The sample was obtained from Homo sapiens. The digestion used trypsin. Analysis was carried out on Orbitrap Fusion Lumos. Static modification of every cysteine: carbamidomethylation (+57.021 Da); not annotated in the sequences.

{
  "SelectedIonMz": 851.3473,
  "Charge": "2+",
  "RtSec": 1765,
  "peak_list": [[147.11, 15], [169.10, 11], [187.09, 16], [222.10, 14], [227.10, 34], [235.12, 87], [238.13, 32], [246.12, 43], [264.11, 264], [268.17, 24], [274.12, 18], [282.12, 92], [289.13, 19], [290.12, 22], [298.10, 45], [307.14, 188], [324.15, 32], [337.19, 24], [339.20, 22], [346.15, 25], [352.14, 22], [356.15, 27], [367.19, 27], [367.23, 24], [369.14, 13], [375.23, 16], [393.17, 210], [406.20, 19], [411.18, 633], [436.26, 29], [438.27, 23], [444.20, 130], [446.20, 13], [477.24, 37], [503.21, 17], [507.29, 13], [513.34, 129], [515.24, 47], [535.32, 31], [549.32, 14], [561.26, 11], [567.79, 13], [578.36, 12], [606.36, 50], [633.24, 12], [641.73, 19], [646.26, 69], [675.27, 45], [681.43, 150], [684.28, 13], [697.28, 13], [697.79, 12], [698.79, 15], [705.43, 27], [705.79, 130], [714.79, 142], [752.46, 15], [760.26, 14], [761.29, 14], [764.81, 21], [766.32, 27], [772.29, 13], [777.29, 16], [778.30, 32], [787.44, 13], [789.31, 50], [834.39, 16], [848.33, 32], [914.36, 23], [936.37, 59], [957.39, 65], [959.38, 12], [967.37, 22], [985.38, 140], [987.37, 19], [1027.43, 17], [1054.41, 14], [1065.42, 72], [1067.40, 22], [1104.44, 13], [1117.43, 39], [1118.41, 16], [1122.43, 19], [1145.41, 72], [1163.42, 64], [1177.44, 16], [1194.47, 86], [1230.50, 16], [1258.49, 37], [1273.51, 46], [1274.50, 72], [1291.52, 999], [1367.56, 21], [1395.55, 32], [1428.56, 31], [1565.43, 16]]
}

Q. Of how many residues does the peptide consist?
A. Length: 13 residues.

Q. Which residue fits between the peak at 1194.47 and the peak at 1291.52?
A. Measured gap 97.05 versus residue mass 97.05: a match to proline (P).

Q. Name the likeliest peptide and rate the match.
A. SWHPEEFNCAHCK [99%]

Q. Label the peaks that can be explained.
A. 147.11 [y1]; 307.14 [y2]; 444.20 [y3]; 515.24 [y4]; 675.27 [y5]; 789.31 [y6]; 936.37 [y7]; 1065.42 [y8]; 1194.47 [y9]; 1291.52 [y10]; 646.26 [y10++]; 714.79 [y11++]; 274.12 [b2]; 411.18 [b3]; 766.32 [b6]; 1027.43 [b8]; 1258.49 [b10]; 1395.55 [b11]; 778.30 [b12++]; 289.13 [y2-H2O]; 290.12 [y2-NH3]; 772.29 [y6-NH3]; 1177.44 [y9-NH3]; 1273.51 [y10-H2O]; 1274.50 [y10-NH3]; 705.79 [y11-H2O++]; 393.17 [b3-H2O]; 246.12 [a2]; 1230.50 [a10]; 1367.56 [a11]; 227.10 [internal PE]; 235.12 [internal HP]; 298.10 [internal HC]; 324.15 [internal WH]; 356.15 [internal PEE]; 369.14 [internal CAH]; 503.21 [internal PEEF]

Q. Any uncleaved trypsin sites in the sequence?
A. The peptide contains none.

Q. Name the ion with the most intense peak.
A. m/z 1291.52 is labelled y10, which refers to the last 10 residues (PEEFNCAHCK), charge 1+.

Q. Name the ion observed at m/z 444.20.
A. You are looking at y3 at m/z 444.20, which corresponds to the last 3 residues (HCK), charge 1+.

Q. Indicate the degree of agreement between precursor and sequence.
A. The calculated m/z equals 851.3485; accordingly, the error equals -1.4 ppm.